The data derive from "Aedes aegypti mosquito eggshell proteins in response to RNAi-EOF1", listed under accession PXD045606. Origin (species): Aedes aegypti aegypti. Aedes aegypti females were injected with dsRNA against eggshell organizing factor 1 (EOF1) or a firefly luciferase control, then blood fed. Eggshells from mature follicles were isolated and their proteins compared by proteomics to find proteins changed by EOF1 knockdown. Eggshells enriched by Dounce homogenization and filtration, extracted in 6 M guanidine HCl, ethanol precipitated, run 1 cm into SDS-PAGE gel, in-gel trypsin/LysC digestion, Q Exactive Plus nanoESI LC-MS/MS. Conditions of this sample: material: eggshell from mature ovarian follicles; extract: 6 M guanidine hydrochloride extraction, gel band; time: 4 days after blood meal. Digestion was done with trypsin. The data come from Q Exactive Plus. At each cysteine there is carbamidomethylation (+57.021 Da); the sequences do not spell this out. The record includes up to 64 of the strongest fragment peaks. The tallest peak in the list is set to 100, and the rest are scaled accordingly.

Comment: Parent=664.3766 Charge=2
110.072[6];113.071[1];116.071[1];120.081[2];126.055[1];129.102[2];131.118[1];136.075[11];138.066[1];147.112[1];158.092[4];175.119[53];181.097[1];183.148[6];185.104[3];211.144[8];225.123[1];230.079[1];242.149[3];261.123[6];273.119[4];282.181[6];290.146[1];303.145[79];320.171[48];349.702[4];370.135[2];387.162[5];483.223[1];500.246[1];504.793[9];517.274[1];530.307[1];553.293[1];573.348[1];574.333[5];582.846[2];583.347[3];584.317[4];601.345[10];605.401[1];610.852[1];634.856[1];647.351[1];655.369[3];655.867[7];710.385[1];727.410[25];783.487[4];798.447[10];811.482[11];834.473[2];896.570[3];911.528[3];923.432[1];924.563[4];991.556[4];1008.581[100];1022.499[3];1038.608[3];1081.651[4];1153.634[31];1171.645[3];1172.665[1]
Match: YRPLAPIINDR
P(correct): 0.99
Theoretical neutral mass: 1326.7408 Da
Mass error: -1.6 ppm
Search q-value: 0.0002
Order not shown by the fragments: none
Fragment matches:
ion	m/z
imm(Y)	136.075
y1-NH3	158.092
y1	175.119
internal PL-CO	183.148
internal PL	211.144
internal ND	230.079
y2-NH3	273.119
internal PLA	282.181
y2	290.146
b2-NH3	303.145
b2	320.171
b6++	349.702
y3-NH3	387.162
y4-NH3	500.246
y9++	504.793
y4	517.274
b4	530.307
a5	573.348
y10-NH3++	574.333
y10++	582.846
b5-NH3	584.317
b5	601.345
internal PLAPII	605.401
parent-H2O++	655.369
parent-NH3++	655.867
y6-NH3	710.385
y6	727.410
a7	783.487
y7	798.447
b7	811.482
a8	896.570
y8	911.528
b8	924.563
y9-NH3	991.556
y9	1008.581
b9	1038.608
b10	1153.634